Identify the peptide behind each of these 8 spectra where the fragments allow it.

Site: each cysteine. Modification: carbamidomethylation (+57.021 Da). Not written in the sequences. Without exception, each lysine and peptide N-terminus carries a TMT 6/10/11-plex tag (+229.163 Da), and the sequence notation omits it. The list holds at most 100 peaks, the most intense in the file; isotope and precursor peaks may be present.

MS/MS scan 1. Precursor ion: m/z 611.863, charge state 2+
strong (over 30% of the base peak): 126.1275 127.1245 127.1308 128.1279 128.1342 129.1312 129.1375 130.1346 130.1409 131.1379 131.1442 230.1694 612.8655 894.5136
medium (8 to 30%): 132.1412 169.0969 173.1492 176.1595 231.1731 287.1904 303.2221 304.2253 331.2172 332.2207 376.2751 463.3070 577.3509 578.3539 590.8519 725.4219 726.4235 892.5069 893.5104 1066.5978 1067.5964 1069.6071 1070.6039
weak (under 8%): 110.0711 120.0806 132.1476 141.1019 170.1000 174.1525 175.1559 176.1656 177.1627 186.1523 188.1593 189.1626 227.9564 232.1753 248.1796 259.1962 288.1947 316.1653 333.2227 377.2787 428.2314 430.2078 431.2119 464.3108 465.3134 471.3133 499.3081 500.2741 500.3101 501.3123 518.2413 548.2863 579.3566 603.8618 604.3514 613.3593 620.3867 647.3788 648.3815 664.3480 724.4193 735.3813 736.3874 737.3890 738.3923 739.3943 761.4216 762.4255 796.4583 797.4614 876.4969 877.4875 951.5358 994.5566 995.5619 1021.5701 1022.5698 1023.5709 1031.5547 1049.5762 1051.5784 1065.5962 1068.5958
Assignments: 120.0806 is immonium F, 126.1275 is tag reporter, 127.1245 is tag reporter, 127.1308 is tag reporter, 128.1279 is tag reporter, 128.1342 is tag reporter, 129.1312 is tag reporter, 129.1375 is tag reporter, 130.1346 is tag reporter, 130.1409 is tag reporter, 131.1379 is tag reporter, 131.1442 is tag reporter, 132.1412 is tag reporter M+1, 132.1476 is tag reporter M+1, 230.1694 is intact tag, 231.1731 is intact tag M+1, 232.1753 is intact tag M+2, 303.2221 is a1, 304.2253 is a1 M+1, 316.1653 is internal PAF, 331.2172 is b1, 332.2207 is b1 M+1, 333.2227 is b1 M+2, 376.2751 is y1, 377.2787 is y1 M+1, 430.2078 is internal PAFN, 463.3070 is y2, 464.3108 is y2 M+1, 465.3134 is y2 M+2, 471.3133 is a3, 499.3081 is b3, 577.3509 is y3, 724.4193 is y4, 892.5069 is y6
Best hit: TPAFNSK
Posterior probability: 99%
Elemental formula: C50[13C]8H93N11[15N]2O15; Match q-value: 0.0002; Protein: Staphylococcal nuclease domain-containing protein 1 (Tudor-SN, Q9W0S7)

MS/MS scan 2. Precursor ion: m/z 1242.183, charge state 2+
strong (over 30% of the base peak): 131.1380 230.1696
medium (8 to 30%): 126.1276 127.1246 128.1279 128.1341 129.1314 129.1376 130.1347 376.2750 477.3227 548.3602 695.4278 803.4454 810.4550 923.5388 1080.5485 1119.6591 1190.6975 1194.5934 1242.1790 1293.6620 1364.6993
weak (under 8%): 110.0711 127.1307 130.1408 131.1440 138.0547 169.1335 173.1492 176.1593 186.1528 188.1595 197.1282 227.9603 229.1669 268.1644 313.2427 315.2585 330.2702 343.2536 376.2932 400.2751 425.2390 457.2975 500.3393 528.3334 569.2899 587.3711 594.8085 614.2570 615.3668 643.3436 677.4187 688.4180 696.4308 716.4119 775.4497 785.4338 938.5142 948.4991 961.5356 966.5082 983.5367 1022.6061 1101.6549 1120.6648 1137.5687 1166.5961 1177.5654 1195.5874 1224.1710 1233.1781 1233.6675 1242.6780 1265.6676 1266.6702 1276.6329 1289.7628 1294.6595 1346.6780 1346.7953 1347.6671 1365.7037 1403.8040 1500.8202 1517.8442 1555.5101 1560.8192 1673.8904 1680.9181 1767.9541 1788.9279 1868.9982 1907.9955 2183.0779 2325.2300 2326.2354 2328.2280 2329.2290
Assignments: 126.1276 is tag reporter, 127.1246 is tag reporter, 127.1307 is tag reporter, 128.1279 is tag reporter, 128.1341 is tag reporter, 129.1314 is tag reporter, 129.1376 is tag reporter, 130.1347 is tag reporter, 130.1408 is tag reporter, 131.1380 is tag reporter, 131.1440 is tag reporter, 169.1335 is internal PV-CO, 197.1282 is internal PV, 230.1696 is intact tag, 268.1644 is internal VAP, 315.2585 is a1, 343.2536 is b1, 376.2750 is y1, 400.2751 is b2, 425.2390 is internal PVLD, 457.2975 is b3, 477.3227 is y2, 500.3393 is a4, 528.3334 is b4, 548.3602 is y3, 587.3711 is a5, 615.3668 is b5, 643.3436 is internal PVLDFA, 677.4187 is y4-H2O, 688.4180 is a6, 695.4278 is y4, 696.4308 is y4 M+1, 716.4119 is b6, 775.4497 is a7, 785.4338 is b7-H2O, 803.4454 is b7, 810.4550 is y5, 923.5388 is y6, 938.5142 is a8, 948.4991 is b8-H2O, 966.5082 is b8, 1022.6061 is y7, 1080.5485 is b9, 1101.6549 is y8-H2O, 1119.6591 is y8, 1120.6648 is y8 M+1, 1137.5687 is b10, 1166.5961 is a11, 1177.5654 is b11-NH3, 1190.6975 is y9, 1194.5934 is b11, 1195.5874 is b11 M+1, 1233.1781 is parent-H2O²⁺, 1233.6675 is parent-NH3²⁺, 1242.1790 is parent²⁺, 1242.6780 is parent²⁺ M+1, 1265.6676 is a12, 1266.6702 is a12 M+1, 1276.6329 is b12-NH3, 1289.7628 is y10, 1293.6620 is b12, 1294.6595 is b12 M+1, 1346.6780 is b13-H2O, 1346.7953 is y11, 1347.6671 is b13-NH3, 1364.6993 is b13, 1365.7037 is b13 M+1, 1403.8040 is y12, 1500.8202 is y13-NH3, 1517.8442 is y13, 1560.8192 is b15, 1673.8904 is b16, 1680.9181 is y14, 1767.9541 is y15, 1788.9279 is b17, 1868.9982 is y16
Best hit: LGGASTSYNGGVAPVLDFATK
Posterior probability: 99%
Elemental formula: C106[13C]8H181N25[15N]2O34; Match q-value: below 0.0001; Protein: RE61793p (Tb, Q9VBD0)

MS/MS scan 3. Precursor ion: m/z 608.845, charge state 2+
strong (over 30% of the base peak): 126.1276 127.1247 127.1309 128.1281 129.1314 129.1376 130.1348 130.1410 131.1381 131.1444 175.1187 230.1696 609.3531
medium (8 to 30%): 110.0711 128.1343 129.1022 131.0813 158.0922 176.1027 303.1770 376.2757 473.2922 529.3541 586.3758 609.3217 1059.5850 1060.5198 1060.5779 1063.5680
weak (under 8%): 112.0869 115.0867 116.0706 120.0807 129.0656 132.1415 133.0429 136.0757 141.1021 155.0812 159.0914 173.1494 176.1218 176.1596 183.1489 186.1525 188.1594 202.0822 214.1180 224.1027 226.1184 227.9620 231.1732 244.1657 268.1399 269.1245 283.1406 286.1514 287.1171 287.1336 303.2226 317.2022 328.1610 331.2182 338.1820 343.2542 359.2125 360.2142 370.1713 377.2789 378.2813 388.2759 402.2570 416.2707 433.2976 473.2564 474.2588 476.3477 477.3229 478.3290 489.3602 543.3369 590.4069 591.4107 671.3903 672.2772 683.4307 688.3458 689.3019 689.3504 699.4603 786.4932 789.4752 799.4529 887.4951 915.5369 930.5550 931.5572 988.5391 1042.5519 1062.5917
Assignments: 112.0869 is immonium R-NH3, 126.1276 is tag reporter, 127.1247 is tag reporter, 127.1309 is tag reporter, 128.1281 is tag reporter, 128.1343 is tag reporter, 129.1314 is tag reporter, 129.1376 is tag reporter, 130.1348 is tag reporter, 130.1410 is tag reporter, 131.1381 is tag reporter, 131.1444 is tag reporter, 132.1415 is tag reporter M+1, 158.0922 is y1-NH3, 175.1187 is y1, 176.1218 is y1 M+1, 230.1696 is intact tag, 231.1732 is intact tag M+1, 317.2022 is b1, 688.3458 is b4
Best hit: SQNELQLR
Posterior probability: 75%
Alternative assignments: SQNELLQR, 5%; other, 20%

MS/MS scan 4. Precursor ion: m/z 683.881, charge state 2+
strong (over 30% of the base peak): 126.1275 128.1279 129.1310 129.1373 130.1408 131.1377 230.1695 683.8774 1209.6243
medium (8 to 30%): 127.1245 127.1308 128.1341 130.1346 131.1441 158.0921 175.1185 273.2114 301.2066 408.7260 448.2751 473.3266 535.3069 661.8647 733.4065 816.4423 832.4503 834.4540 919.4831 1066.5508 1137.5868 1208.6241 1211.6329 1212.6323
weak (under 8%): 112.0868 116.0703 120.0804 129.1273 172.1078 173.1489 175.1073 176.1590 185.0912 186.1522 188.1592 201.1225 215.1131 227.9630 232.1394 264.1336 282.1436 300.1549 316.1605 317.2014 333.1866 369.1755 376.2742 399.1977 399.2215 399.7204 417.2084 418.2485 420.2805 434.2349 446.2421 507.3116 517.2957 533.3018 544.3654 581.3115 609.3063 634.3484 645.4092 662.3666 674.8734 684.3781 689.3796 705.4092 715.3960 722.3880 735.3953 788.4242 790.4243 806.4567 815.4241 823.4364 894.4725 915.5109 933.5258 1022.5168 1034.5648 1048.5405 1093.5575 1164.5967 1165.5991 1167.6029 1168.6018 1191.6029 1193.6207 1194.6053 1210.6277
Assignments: 112.0868 is immonium R-NH3, 120.0804 is immonium F, 126.1275 is tag reporter, 127.1245 is tag reporter, 127.1308 is tag reporter, 128.1279 is tag reporter, 128.1341 is tag reporter, 129.1273 is tag reporter, 129.1310 is tag reporter, 129.1373 is tag reporter, 130.1346 is tag reporter, 130.1408 is tag reporter, 131.1377 is tag reporter, 131.1441 is tag reporter, 158.0921 is y1-NH3, 175.1185 is y1, 185.0912 is internal SP, 201.1225 is internal TV, 215.1131 is y2-NH3, 230.1695 is intact tag, 232.1394 is y2, 273.2114 is a1, 282.1436 is internal PTT-H2O, 300.1549 is internal PTT, 301.2066 is b1, 316.1605 is y3-NH3, 333.1866 is y3, 399.2215 is internal PTTV, 417.2084 is y4-NH3, 420.2805 is a2, 434.2349 is y4, 448.2751 is b2, 507.3116 is a3, 517.2957 is b3-H2O, 533.3018 is y5, 535.3069 is b3, 634.3484 is y6, 674.8734 is parent-H2O²⁺, 683.8774 is parent²⁺, 684.3781 is parent²⁺ M+1, 705.4092 is a5, 715.3960 is b5-H2O, 733.4065 is b5, 735.3953 is y7, 806.4567 is a6, 815.4241 is y8-NH3, 816.4423 is b6-H2O, 832.4503 is y8, 834.4540 is b6, 915.5109 is b7-H2O, 919.4831 is y9, 933.5258 is b7, 1034.5648 is b8, 1048.5405 is y10-H2O, 1066.5508 is y10
Best hit: AFSPTTVTTGR
Posterior probability: 99%
Elemental formula: C57[13C]4H100N15[15N]O19; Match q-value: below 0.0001

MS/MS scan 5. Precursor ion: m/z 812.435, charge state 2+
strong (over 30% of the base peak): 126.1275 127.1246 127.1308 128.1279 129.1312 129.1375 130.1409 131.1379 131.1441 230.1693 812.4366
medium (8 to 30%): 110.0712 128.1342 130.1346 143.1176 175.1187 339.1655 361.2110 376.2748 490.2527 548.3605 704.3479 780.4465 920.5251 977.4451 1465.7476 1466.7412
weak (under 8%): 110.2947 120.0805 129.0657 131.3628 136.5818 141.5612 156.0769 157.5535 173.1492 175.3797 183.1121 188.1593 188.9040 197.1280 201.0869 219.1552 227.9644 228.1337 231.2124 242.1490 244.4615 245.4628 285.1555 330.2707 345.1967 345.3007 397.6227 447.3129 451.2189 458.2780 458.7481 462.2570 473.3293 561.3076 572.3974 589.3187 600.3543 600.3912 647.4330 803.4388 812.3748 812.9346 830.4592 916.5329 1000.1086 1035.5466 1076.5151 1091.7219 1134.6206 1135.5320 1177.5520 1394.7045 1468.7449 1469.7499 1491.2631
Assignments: 126.1275 is tag reporter, 127.1246 is tag reporter, 127.1308 is tag reporter, 128.1279 is tag reporter, 128.1342 is tag reporter, 129.1312 is tag reporter, 129.1375 is tag reporter, 130.1346 is tag reporter, 130.1409 is tag reporter, 131.1379 is tag reporter, 131.1441 is tag reporter, 230.1693 is intact tag, 361.2110 is b1, 376.2748 is y1, 447.3129 is y2, 462.2570 is a2, 490.2527 is b2, 548.3605 is y3, 589.3187 is b3, 647.4330 is y4, 704.3479 is b4, 803.4388 is parent-H2O²⁺, 812.4366 is parent²⁺, 812.9346 is parent²⁺ M+1, 920.5251 is y7, 977.4451 is b7, 1035.5466 is y8, 1076.5151 is b8, 1134.6206 is y9, 1177.5520 is b9
Best hit: MEVDSGEVTAK
Posterior probability: 99%
Elemental formula: C63[13C]8H120N14[15N]2O24S; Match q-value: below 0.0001; Protein: Piezo-type mechanosensitive ion channel component (Piezo, M9MSG8)

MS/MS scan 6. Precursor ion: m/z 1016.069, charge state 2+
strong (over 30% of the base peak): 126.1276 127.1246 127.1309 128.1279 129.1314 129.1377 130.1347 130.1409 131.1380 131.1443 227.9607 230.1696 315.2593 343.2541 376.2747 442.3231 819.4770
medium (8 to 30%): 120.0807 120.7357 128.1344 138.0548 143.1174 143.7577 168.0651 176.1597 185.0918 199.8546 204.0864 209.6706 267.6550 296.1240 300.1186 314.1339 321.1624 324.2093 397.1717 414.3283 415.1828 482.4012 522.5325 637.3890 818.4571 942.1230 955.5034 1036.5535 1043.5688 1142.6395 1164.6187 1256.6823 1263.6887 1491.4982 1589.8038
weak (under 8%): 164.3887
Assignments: 120.0807 is immonium F, 126.1276 is tag reporter, 127.1246 is tag reporter, 127.1309 is tag reporter, 128.1279 is tag reporter, 128.1344 is tag reporter, 129.1314 is tag reporter, 129.1377 is tag reporter, 130.1347 is tag reporter, 130.1409 is tag reporter, 131.1380 is tag reporter, 131.1443 is tag reporter, 230.1696 is intact tag, 315.2593 is a1, 343.2541 is b1, 376.2747 is y1, 414.3283 is a2, 442.3231 is b2, 818.4571 is y6, 1036.5535 is y8, 1164.6187 is y10, 1263.6887 is y11, 1589.8038 is y15
Best hit: IVPGGDVGAAFGQAGEK
Posterior probability: 90%
Elemental formula: C85[13C]8H149N21[15N]2O27; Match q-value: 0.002

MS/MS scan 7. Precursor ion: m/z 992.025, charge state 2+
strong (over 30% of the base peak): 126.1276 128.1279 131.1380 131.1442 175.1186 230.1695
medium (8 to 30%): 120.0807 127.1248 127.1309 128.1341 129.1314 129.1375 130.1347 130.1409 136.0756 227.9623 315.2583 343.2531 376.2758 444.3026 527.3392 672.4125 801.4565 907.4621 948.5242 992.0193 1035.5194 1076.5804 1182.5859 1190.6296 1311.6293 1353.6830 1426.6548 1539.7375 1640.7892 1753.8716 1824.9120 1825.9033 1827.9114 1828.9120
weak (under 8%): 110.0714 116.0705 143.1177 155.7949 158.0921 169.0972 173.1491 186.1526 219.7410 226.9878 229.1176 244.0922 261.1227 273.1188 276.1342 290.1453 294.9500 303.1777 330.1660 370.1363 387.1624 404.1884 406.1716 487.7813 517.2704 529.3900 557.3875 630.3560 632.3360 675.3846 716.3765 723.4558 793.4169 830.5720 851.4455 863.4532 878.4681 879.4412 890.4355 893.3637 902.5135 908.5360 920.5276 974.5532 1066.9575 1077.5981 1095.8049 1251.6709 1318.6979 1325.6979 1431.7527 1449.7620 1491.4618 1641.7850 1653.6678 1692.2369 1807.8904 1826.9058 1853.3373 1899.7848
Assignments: 120.0807 is immonium F, 126.1276 is tag reporter, 127.1248 is tag reporter, 127.1309 is tag reporter, 128.1279 is tag reporter, 128.1341 is tag reporter, 129.1314 is tag reporter, 129.1375 is tag reporter, 130.1347 is tag reporter, 130.1409 is tag reporter, 131.1380 is tag reporter, 131.1442 is tag reporter, 136.0756 is immonium Y, 158.0921 is y1-NH3, 175.1186 is y1, 229.1176 is internal ID, 230.1695 is intact tag, 273.1188 is y2-NH3, 276.1342 is internal FQ, 290.1453 is y2, 315.2583 is a1, 330.1660 is internal TID, 343.2531 is b1, 387.1624 is y3-NH3, 404.1884 is y3, 406.1716 is internal QNY, 444.3026 is b2, 517.2704 is y4, 529.3900 is a3, 557.3875 is b3, 630.3560 is y5, 672.4125 is b4, 793.4169 is y6, 801.4565 is b5, 890.4355 is y7-NH3, 907.4621 is y7, 920.5276 is a6, 948.5242 is b6, 992.0193 is parent²⁺, 1035.5194 is y8, 1076.5804 is b7, 1182.5859 is y9, 1190.6296 is b8, 1311.6293 is y10, 1325.6979 is a9, 1353.6830 is b9, 1426.6548 is y11, 1539.7375 is y12, 1640.7892 is y13, 1641.7850 is y13 M+1
Best hit: LTIDEFQNYIINDR
Posterior probability: 99%
Elemental formula: C86[13C]4H140N21[15N]O28; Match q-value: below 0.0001; Protein: Tiggrin (Tig, Q9VMD9)

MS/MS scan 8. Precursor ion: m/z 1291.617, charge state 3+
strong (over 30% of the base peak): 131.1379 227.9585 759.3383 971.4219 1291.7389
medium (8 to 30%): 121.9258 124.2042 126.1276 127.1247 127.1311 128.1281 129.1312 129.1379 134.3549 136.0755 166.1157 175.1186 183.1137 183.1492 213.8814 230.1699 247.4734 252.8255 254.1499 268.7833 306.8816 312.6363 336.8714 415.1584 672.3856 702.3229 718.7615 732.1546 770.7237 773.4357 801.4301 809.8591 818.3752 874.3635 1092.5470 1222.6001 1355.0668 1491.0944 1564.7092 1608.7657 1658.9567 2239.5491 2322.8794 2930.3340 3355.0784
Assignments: 126.1276 is tag reporter, 127.1247 is tag reporter, 127.1311 is tag reporter, 128.1281 is tag reporter, 129.1312 is tag reporter, 129.1379 is tag reporter, 131.1379 is tag reporter, 136.0755 is immonium Y, 175.1186 is y1, 230.1699 is intact tag, 415.1584 is internal DNNA, 672.3856 is b5, 702.3229 is y5, 759.3383 is y6, 773.4357 is a6, 801.4301 is b6, 874.3635 is y7, 971.4219 is y8, 1092.5470 is b8, 1564.7092 is b12
Best hit: LGGTNEYQEDNNAPITSVIGSLDGLNPDGSYNYR
Posterior probability: 90%
Elemental formula: C163[13C]4H255N44[15N]O61; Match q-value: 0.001; Protein: RE02040p (TwdlY, Q8IR10)

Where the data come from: Sample source (organism): Drosophila melanogaster. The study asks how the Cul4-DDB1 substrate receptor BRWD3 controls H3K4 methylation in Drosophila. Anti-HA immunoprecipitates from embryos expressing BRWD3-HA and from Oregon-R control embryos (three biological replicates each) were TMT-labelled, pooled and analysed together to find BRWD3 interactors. Sample details: material: embryos; time: 18-24 h after egg laying; extract: anti-HA immunoprecipitation; mixed conditions: BRWD3-HA IP and Oregon-R control IP, 3 replicates each. Proteins were subjected to digestion with trypsin. Acquisition: HCD on Orbitrap Fusion.